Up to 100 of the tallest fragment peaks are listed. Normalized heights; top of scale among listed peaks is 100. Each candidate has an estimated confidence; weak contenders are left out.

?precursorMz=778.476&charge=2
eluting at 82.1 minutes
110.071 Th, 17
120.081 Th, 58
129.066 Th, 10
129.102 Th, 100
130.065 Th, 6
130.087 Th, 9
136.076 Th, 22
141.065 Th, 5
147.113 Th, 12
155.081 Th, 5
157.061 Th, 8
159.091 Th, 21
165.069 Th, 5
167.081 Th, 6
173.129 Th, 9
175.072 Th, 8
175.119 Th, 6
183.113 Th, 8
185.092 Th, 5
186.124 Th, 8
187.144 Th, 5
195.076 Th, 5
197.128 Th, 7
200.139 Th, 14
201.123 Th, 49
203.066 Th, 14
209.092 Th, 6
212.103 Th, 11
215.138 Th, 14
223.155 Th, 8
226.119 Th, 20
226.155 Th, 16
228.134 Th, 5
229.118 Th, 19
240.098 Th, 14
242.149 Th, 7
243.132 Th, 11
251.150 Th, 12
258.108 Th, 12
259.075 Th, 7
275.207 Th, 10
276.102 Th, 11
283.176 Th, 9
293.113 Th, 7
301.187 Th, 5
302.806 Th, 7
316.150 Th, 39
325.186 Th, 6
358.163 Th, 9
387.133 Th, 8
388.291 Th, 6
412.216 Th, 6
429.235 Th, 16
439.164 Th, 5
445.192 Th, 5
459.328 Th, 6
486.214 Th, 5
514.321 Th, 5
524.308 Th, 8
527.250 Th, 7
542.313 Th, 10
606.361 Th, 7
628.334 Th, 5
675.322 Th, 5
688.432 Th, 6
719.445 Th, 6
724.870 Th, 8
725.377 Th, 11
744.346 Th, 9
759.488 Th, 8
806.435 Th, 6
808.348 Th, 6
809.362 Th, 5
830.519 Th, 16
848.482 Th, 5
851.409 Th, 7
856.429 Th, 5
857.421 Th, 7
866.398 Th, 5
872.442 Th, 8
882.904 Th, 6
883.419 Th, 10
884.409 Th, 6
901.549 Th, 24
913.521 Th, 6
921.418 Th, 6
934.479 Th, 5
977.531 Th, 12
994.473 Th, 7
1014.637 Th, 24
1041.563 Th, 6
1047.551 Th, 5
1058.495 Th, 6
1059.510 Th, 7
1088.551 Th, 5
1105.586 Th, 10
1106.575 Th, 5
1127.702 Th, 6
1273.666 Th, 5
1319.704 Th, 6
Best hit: SLDLLLAAAAATGKLK
Assignment confidence: confident
Chemical formula: C70H126N18O21
Calculated monoisotopic mass: 1554.9345 Da
Bonds covered: 9 of 15
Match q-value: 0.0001
Source protein: Mediator of RNA polymerase II transcription subunit 24 (Med24, Q99K74)
Taxon: Mus musculus
Observed mass: 1554.937 Da
Residues the ladder does not order: S1-L2, A10-G13, K14-L15
Explained peaks: [(129.102, "y1-H2O"), (201.123, "b2"), (316.150, "b3"), (901.549, "y10"), (1014.637, "y11"), (429.235, "b4"), (830.519, "y9"), (147.113, "y1"), (542.313, "b5"), (130.087, "y1-NH3"), (173.129, "a2"), (524.308, "b5-H2O"), (183.113, "b2-H2O"), (688.432, "y7"), (1127.702, "y12"), (388.291, "y3"), (514.321, "a5")]
Probably mixed in: SDLEM(ox)QYETLQEELM(ox)ALKK/3 at m/z 777.71, with b2 203.066, y2 275.207, b4 445.192, y4 459.328, y5 606.361, y6 719.445, y8 977.531, y9 1105.586

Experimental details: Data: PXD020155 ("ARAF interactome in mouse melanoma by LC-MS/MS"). The sample under study is from Mus musculus. Sample details: strain: NRAS-mutated mouse melanoma cells; material: cultured melanoma cells; medium: HAM F-12 with 10% fetal bovine serum; extract: anti-ARAF immunoprecipitation, on-bead tryptic digest. Protease for the digest: trypsin. The mass spectrometer used was Q Exactive HF-X, with HCD as the fragmentation method.